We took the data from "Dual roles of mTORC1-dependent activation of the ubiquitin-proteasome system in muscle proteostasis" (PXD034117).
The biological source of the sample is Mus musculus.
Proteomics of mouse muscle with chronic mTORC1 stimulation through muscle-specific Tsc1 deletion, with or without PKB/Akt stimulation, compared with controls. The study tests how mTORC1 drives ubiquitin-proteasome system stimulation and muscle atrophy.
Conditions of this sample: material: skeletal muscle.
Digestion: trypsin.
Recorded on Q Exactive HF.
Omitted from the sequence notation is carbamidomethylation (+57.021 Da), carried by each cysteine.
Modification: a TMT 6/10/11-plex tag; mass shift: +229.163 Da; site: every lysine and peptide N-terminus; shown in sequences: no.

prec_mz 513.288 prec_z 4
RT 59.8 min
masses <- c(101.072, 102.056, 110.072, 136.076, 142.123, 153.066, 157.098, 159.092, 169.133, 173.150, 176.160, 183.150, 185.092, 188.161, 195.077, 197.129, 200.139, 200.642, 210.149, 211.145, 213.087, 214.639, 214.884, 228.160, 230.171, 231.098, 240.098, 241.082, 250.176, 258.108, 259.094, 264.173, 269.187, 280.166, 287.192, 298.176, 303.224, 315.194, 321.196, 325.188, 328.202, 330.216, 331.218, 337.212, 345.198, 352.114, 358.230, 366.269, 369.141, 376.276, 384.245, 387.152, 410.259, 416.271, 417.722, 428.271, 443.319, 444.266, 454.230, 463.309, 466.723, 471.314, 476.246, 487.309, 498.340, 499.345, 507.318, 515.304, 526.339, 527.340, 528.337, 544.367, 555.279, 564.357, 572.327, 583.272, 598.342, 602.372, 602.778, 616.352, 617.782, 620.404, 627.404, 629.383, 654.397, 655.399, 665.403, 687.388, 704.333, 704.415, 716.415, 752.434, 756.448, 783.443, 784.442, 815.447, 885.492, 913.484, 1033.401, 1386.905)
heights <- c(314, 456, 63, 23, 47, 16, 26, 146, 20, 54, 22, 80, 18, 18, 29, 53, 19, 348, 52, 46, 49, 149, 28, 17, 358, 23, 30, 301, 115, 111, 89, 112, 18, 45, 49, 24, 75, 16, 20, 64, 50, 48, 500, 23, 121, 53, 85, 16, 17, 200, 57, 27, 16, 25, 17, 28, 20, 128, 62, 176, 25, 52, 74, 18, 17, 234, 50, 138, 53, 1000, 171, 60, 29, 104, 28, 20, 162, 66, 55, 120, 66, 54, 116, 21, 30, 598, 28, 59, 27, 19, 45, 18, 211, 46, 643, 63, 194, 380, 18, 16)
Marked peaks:
376.276 → y(1)
463.309 → y(2)
564.357 → y(3)
665.403 → y(4)
752.434 → y(5)
345.198 → b(1)
444.266 → b(2)
515.304 → b(3)
616.352 → b(4)
687.388 → b(5)
815.447 → b(6)
598.342 → b(4)-H2O
416.271 → a(2)
487.309 → a(3)
101.072 → immonium Q
159.092 → immonium W
230.171 → whole tag
Rank 1: DVATAQWSPLSTTSK, 90%
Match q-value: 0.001 | From protein: Titin (Ttn, A2ASS6) | Protein's organism: Mus musculus